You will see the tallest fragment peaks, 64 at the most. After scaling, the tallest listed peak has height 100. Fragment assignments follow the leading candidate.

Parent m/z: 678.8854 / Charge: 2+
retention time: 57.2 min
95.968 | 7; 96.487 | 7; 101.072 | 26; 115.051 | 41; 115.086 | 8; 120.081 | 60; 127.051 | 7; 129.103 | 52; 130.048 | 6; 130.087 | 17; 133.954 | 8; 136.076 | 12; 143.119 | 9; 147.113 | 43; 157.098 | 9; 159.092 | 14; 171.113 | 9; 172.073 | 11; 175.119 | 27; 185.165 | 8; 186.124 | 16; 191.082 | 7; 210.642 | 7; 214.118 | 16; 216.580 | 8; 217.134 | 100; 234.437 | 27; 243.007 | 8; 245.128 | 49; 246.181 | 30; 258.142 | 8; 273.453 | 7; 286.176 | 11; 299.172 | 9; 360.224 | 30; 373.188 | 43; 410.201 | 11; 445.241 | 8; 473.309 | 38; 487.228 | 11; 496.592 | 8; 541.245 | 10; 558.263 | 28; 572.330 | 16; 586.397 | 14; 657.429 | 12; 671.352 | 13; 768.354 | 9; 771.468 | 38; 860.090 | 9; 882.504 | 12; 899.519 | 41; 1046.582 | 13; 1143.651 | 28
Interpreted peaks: y1 at 147.11 | y2 at 246.18 | y3 at 360.22 | y4 at 473.31 | y5 at 586.40 | y6 at 657.43 | y7 at 771.47 | y10 at 1143.65 | y10^2+ at 572.33 | b1 at 115.05 | b2 at 214.12 | y1-H2O at 129.10 | y1-NH3 at 130.09 | y8-NH3 at 882.50 | a2 at 186.12 | internal-PF-CO at 217.13 | internal-PF at 245.13 | internal-NAI at 299.17 | internal-PFQ at 373.19 | internal-PFQN at 487.23 | internal-PFQNA at 558.26 | internal-PFQNAI at 671.35 | immonium Q at 101.07 | immonium F at 120.08
Call: (carb)-AVPFQNAILNVK [0.99]
Molecular formula: C62H101N17O17
Bond coverage: 9 of 11
From protein: ADP-ribosylation factor-like protein 15 (ARL15, Q9NXU5)
Protein's organism: Homo sapiens
Stretches of unproven order: P3-Q5

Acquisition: Taxon: Homo sapiens. Enzymatic digestion was performed using trypsin. Dissociation method: HCD.